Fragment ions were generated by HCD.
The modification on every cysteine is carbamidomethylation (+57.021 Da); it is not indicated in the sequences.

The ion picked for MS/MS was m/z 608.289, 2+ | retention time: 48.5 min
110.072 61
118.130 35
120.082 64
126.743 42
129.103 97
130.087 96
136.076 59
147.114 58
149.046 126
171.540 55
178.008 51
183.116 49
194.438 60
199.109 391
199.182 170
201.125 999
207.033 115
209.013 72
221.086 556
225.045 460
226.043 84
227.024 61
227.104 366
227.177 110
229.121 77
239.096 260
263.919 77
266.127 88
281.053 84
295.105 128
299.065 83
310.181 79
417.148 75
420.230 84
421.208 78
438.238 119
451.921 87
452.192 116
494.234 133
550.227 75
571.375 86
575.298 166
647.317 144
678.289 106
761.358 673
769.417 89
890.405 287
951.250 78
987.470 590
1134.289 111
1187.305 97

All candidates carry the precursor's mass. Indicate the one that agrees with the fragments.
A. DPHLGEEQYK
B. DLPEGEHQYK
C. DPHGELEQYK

Selected: B, DLPEGEHQYK.

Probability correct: 99%
Annotation:
| m/z | ion |
|---|---|
| 110.072 | imm. H |
| 129.103 | y1-H2O |
| 130.087 | y1-NH3 |
| 136.076 | imm. Y |
| 147.114 | y1 |
| 199.109 | internal-PE-CO |
| 201.125 | a2 |
| 227.104 | internal-PE |
| 229.121 | b2 |
| 266.127 | internal-HQ |
| 310.181 | y2 |
| 420.230 | y3-H2O |
| 421.208 | y3-NH3 |
| 438.238 | y3 |
| 452.192 | internal-GEHQ |
| 494.234 | y8++ |
| 550.227 | internal-PEGEH |
| 575.298 | y4 |
| 678.289 | internal-PEGEHQ |
| 761.358 | y6 |
| 890.405 | y7 |
| 987.470 | y8 |